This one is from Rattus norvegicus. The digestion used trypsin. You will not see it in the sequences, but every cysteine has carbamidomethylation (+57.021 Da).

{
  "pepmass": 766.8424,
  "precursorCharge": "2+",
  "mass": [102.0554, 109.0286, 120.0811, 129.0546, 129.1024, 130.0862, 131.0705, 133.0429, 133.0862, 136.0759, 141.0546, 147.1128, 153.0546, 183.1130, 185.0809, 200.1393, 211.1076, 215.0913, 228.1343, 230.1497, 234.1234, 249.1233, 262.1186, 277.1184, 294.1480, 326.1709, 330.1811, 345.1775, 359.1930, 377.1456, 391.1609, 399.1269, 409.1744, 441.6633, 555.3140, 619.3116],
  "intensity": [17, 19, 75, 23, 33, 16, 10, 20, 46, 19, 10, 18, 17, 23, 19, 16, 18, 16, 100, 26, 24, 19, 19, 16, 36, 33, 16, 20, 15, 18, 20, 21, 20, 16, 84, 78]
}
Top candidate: INFECSYPLDM(ox)K
Match probability: 0.80
Other possibilities: none
Precursor neutral mass: 1531.670 Da
Peak annotations: 102.0554: immonium E, 120.0811: immonium F, 129.1024: y1-H2O, 130.0862: y1-NH3, 133.0429: immonium C(cam), 136.0759: immonium Y, 147.1128: y1, 200.1393: a2, 211.1076: b2-NH3, 228.1343: b2, 230.1497: y2-CH4SO, 234.1234: NF-CO internal, 262.1186: NF internal, 277.1184: y2-NH3, 294.1480: y2, 326.1709: PLD internal, 345.1775: y3-CH4SO, 391.1609: y3-H2O, 409.1744: y3, 555.3140: y5-CH4SO, 619.3116: y5